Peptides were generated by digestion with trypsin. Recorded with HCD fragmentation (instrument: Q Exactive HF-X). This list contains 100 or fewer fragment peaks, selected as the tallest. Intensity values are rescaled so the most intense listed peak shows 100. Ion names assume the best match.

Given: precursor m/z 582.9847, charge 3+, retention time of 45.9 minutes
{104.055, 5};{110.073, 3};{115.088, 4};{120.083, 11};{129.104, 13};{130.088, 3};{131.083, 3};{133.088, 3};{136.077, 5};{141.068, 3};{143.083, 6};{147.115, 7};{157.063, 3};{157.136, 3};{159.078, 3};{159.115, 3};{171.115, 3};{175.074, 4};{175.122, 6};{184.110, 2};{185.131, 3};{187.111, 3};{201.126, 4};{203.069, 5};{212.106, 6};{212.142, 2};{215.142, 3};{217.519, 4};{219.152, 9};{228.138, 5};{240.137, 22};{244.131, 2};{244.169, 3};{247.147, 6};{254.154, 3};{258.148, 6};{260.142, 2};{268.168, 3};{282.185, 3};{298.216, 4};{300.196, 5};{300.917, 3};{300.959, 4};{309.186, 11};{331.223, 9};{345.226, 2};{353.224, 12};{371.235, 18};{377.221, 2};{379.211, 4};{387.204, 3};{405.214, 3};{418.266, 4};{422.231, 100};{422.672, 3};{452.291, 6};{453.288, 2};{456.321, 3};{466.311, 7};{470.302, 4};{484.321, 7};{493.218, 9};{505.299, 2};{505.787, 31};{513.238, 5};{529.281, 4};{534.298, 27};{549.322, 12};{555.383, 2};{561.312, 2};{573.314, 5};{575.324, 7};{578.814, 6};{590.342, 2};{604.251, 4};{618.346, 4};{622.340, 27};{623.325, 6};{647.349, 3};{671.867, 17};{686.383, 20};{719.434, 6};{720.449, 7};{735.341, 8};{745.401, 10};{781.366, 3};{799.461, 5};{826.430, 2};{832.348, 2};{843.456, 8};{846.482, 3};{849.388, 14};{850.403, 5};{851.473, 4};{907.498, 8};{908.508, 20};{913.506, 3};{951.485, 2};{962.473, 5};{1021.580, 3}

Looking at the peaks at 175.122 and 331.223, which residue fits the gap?
They sit 156.101 apart, and that matches arginine (R) (residue mass 156.101).

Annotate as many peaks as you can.
y1+ at 175.122, y2+ at 331.223, y8+ at 843.456, y8++ at 422.231, y10++ at 529.281, y11++ at 578.814, y13++ at 671.867, y14++ at 745.401, b2+ at 159.078, b3+ at 258.148, b4+ at 405.214, y8-NH3+ at 826.430, b2-H2O+ at 141.068, b3-H2O+ at 240.137, b4-H2O+ at 387.204, b6-H2O+ at 573.314, a2+ at 131.083, a4+ at 377.221, int(VGS) at 244.131, int(PGV) at 254.154, int(PGVGSD) at 513.238, Imm-F at 120.083

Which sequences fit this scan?
GTVFVSVVDPGVGSDRR
Confidence: almost certain

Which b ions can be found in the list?
b2, b3 and b4.

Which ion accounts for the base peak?
The ion y8++ accounts for m/z 422.231: the last 8 residues (PGVGSDRR), charge 2+.